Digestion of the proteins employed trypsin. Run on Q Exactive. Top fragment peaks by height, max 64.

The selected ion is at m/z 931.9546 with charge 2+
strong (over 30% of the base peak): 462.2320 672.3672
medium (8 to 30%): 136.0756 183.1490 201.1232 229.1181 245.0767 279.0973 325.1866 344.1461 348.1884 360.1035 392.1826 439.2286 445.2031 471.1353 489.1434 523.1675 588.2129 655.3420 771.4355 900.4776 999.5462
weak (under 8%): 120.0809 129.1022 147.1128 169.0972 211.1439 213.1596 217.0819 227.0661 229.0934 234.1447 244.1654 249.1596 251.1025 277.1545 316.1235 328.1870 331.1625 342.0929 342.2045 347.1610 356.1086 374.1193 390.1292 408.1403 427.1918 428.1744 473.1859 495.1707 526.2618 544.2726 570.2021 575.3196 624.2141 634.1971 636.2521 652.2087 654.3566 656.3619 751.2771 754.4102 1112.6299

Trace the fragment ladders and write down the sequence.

The precursor sits at m/z 931.9546 with charge 2+, so the neutral mass is 1861.895 Da.

y ladder as read from the C-terminus, with water plus a proton (19.018) as the base:
y1 147.1128: +128.0950 = K
y2 234.1447: +87.0319 = S
y3 348.1884: +114.0437 = N
y4 462.2320: +114.0436 = N
y5 575.3196: +113.0876 = L/I
y6 672.3672: +97.0476 = P
y7 771.4355: +99.0683 = V
y8 900.4776: +129.0421 = E
y9 999.5462: +99.0686 = V
y10 1112.6299: +113.0837 = L/I
Spacing between the final y ion and MH+: 750.27 = a gap, not read here

b ladder, starting at 1.007 for a proton, read from the N-terminus:
b2 229.1181: +228.1108 = tentatively D + L/I, or E + V, or M + P, order unknown
b3 344.1461: +115.0280 = D
b4 473.1859: +129.0398 = E
b5 588.2129: +115.0270 = D
b6 751.2771: +163.0642 = Y

The steps fix (228.1108 Da)DEDYLVEVPLNNSK, where a mass stands for residues that they leave open. L stands for leucine or isoleucine, which have the same mass.

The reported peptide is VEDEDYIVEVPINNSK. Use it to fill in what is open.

The gap of 228.1108 is VE, calculated 228.111.
Its calculated mass is 1861.895 Da, and the precursor gives 1861.895.

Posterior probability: 99%
Peak assignments:
y1-H2O: 129.1022
imm. Y: 136.0756
y1: 147.1128
internal PI-CO: 183.1490
a2: 201.1232
internal PI: 211.1439
internal IV: 213.1596
internal ED-CO: 217.0819
internal ED-H2O: 227.0661
internal NN: 229.0934
b2: 229.1181
y2: 234.1447
internal ED: 245.0767
internal YI-CO: 249.1596
internal DY-CO: 251.1025
internal YI: 277.1545
internal DY: 279.0973
internal NNS: 316.1235
internal PIN: 325.1866
internal VEV: 328.1870
y3-NH3: 331.1625
internal DED-H2O: 342.0929
internal IVE: 342.2045
b3: 344.1461
y3: 348.1884
internal EDE-H2O: 356.1086
internal DED: 360.1035
internal EDE: 374.1193
internal EDY-H2O: 390.1292
internal DYI: 392.1826
internal EDY: 408.1403
internal PINN: 439.2286
y4-NH3: 445.2031
y4: 462.2320
b4: 473.1859
internal EDED: 489.1434
internal DEDY: 523.1675
internal PINNS: 526.2618
b5-H2O: 570.2021
y5: 575.3196
b5: 588.2129
y6-H2O: 654.3566
y6-NH3: 655.3420
y6: 672.3672
b6: 751.2771
y7-NH3: 754.4102
y7: 771.4355
y8: 900.4776
y9: 999.5462
y10: 1112.6299